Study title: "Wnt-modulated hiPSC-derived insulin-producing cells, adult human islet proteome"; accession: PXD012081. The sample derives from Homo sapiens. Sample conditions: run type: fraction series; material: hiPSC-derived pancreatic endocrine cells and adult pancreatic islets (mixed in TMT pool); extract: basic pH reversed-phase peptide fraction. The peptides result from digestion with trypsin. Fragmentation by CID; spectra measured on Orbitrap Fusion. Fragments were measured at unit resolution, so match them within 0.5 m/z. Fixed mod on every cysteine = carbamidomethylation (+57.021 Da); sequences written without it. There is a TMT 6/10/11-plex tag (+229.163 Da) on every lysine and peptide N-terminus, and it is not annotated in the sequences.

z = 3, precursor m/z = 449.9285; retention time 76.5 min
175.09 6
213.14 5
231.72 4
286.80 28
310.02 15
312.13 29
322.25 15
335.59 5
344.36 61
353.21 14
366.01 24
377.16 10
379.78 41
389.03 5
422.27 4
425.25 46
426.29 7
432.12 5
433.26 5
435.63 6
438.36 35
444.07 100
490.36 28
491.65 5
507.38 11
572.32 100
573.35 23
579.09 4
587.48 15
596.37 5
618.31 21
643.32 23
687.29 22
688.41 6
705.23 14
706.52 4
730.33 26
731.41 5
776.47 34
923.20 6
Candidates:
1. FLQSAFLHR (confidence 99%)
Modified residues: only the fixed ones
Precursor error: -1.9 ppm
Explained intensity: 85%
Bond coverage: 8 of 8
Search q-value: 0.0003
Organism: Homo sapiens
Neutral mass: 1346.764 Da
Order taken from the database: none
Peak identities: {"prec-H2O+++": 444.07, "y(4)": 572.32, "b(4)-H2O++": 344.36, "y(3)": 425.25, "b(5)-H2O++": 379.78, "b(5)": 776.47, "y(2)": 312.13, "y(4)++": 286.80, "b(2)": 490.36, "y(6)": 730.33, "y(6)++": 366.01, "y(4) isotope": 573.35, "y(5)": 643.32, "b(4)-H2O": 687.29, "b(3)": 618.31, "y(5)++": 322.25, "b(8)++": 587.48, "b(4)++": 353.21, "b(4)": 705.23, "b(1)": 377.16, "y(3) isotope": 426.29, "y(1)": 175.09, "b(4)-H2O isotope": 688.41, "y(6) isotope": 731.41, "y(3)++": 213.14}